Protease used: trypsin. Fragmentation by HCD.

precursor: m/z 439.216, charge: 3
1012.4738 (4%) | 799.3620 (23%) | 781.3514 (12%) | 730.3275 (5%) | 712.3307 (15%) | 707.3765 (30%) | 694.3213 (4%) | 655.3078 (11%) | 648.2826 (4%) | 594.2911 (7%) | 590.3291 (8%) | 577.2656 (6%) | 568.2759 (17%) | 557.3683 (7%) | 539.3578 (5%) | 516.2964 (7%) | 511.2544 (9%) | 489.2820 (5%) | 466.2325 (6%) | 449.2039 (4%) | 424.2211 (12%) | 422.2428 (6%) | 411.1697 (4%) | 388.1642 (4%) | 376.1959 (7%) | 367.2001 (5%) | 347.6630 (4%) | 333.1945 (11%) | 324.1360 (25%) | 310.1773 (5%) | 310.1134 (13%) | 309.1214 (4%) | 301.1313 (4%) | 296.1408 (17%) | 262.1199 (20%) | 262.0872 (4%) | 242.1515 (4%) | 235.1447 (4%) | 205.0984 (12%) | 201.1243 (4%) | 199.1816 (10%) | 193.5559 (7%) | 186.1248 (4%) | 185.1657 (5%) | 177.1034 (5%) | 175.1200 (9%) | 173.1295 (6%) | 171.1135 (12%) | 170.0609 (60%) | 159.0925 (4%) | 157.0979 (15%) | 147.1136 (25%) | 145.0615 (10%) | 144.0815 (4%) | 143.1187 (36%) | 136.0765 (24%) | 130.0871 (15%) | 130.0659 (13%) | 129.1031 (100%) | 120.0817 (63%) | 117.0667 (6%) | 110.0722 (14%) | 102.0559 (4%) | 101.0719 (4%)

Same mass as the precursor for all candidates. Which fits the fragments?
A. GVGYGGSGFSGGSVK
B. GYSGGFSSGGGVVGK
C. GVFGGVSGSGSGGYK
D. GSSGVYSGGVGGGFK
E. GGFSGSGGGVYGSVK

Best fit: C
Compare the matched b and y ions: 2 for A, 1 for B, 11 for C, 2 for D and 2 for E.

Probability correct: 99%
Interpreted peaks: 147.1136 (y1+), 310.1773 (y2+), 367.2001 (y3+), 424.2211 (y4+), 511.2544 (y5+), 568.2759 (y6+), 655.3078 (y7+), 712.3307 (y8+), 799.3620 (y9+), 1012.4738 (y12+), 157.0979 (b2+), 130.0871 (y1-NH3+), 694.3213 (y8-H2O+), 347.6630 (y8-H2O++), 781.3514 (y9-H2O+), 129.1031 (a2+), 117.0667 (int SG-CO), 145.0615 (int SG), 177.1034 (int FG-CO), 205.0984 (int FG), 262.1199 (int FGG), 120.0817 (immonium F), 136.0765 (immonium Y)